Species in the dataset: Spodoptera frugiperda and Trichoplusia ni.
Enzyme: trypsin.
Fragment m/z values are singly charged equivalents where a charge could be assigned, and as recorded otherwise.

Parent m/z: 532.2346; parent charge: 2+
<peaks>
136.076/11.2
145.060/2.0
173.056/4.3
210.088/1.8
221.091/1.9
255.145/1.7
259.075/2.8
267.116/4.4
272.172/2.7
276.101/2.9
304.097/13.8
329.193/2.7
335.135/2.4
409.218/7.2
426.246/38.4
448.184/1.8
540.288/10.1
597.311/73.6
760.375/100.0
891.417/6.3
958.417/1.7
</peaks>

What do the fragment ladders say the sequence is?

The precursor ion (m/z 532.2346, charge 2+) has a neutral mass of 1062.455 Da.

y fragments, read from the C-terminus, starting with one water and one proton (19.018):
y2 272.172: +253.154 = tentatively P + R, order unknown
y3 329.193: +57.021 = G
y4 426.246: +97.053 = P
y5 540.288: +114.042 = N
y6 597.311: +57.023 = G
y7 760.375: +163.064 = Y
y8 891.417: +131.042 = M
From the last y ion to the intact peptide (MH+): 172.04 = tentatively D + G, order unknown

b ladder (N-terminus first), start = proton (1.007):
b2 173.056: +172.049 = tentatively D + G, order unknown
b3 304.097: +131.041 = M

What the steps support is [172.049]MYGNPG[253.154]; they leave the rest open.

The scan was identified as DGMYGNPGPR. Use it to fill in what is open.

The gap of 172.049 is DG, calculated 172.048.
The gap of 253.154 is PR, calculated 253.154.
Calculated mass 1062.455 Da; observed 1062.455 Da.

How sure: 99%
Labelled peaks: immonium Y (136.08); a2 (145.06); b2 (173.06); internal YG (221.09); y2-17 (255.15); y2 (272.17); a3 (276.10); b3 (304.10); y3 (329.19); internal YGN (335.14); y4-17 (409.22); y4 (426.25); y5 (540.29); y6 (597.31); y7 (760.38); y8 (891.42)